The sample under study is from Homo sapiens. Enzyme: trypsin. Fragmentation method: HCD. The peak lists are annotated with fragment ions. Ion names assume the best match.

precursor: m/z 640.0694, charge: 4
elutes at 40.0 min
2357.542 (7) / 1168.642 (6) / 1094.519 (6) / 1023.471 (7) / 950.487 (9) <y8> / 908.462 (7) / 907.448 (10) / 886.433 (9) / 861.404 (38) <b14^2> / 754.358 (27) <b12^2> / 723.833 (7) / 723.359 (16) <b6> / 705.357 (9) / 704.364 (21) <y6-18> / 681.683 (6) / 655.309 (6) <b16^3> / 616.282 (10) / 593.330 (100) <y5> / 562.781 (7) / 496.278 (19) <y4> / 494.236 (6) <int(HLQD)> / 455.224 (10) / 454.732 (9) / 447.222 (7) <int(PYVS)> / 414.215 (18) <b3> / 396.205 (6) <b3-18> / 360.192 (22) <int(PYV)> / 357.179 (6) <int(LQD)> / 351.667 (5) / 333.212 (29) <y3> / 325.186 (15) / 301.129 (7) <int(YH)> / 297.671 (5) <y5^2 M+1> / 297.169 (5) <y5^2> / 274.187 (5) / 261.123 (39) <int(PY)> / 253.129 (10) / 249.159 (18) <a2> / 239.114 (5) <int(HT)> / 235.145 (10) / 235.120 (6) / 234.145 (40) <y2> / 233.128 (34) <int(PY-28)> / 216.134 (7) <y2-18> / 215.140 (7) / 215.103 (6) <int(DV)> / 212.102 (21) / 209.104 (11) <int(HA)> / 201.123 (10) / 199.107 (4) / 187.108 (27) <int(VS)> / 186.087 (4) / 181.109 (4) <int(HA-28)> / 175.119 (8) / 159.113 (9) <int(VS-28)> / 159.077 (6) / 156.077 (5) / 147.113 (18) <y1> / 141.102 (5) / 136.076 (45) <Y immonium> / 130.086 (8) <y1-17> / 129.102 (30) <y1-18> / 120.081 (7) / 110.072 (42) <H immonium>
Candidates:
1. LYHAHTYQHLQDVDIEPYVSK picked at isotope +1 [probable]
Mods: none
Chemical formula: C117H170N30O35
Calculated mass: 2555.2445 Da
Bond coverage: 10 of 20
Protein: C-Jun-amino-terminal kinase-interacting protein 4 (SPAG9, O60271)
Location: 1114-1134
Organism: Homo sapiens
Precursor neutral mass: 2556.248 Da (M+1 peak)
Order not shown by the fragments: L1-H3, A4-T6, Y7-D12, I15-E16